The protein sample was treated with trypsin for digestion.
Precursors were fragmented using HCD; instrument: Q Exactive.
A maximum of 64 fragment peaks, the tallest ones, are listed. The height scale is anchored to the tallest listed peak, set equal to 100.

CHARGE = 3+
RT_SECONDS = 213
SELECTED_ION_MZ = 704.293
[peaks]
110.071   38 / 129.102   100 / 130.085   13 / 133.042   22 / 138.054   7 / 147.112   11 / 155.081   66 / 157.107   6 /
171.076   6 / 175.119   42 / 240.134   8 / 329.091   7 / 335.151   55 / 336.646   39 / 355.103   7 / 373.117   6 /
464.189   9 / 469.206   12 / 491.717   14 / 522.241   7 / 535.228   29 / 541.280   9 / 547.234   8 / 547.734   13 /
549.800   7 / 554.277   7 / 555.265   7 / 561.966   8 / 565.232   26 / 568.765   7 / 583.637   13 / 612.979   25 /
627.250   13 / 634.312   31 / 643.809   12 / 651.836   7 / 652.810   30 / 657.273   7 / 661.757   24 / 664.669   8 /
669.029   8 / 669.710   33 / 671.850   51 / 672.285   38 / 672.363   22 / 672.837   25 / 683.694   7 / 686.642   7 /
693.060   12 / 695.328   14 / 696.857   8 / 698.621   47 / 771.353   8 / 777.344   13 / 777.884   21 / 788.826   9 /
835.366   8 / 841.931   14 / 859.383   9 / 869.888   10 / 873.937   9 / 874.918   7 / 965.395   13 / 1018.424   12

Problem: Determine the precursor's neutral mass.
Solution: Applying (m/z − 1.00728) × 3 yields 2109.857 Da.

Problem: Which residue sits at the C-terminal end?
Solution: Arginine (R)

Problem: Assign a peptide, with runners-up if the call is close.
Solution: (pyro)-QTC(cam)ANNRHQC(cam)SVHAEC(cam)R (firm)

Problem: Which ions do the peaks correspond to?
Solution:
175.119 → y1
335.151 → y2
464.189 → y3
535.228 → y4
672.285 → y5
336.646 → y5++
771.353 → y6
1018.424 → y8
777.344 → y12++
869.888 → y14++
373.117 → b3
965.395 → b8
547.234 → b9++
627.250 → b10++
788.826 → b13++
157.107 → y1-H2O
565.232 → y9-NH3++
355.103 → b3-H2O
661.757 → b11-H2O++
698.621 → prec-NH3+++
110.071 → immonium H
133.042 → immonium C(cam)

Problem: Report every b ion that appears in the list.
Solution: b3, b8, b9, b10 and b13.

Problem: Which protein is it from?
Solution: Nidogen-1 (NID1, P14543), residues 388 to 404.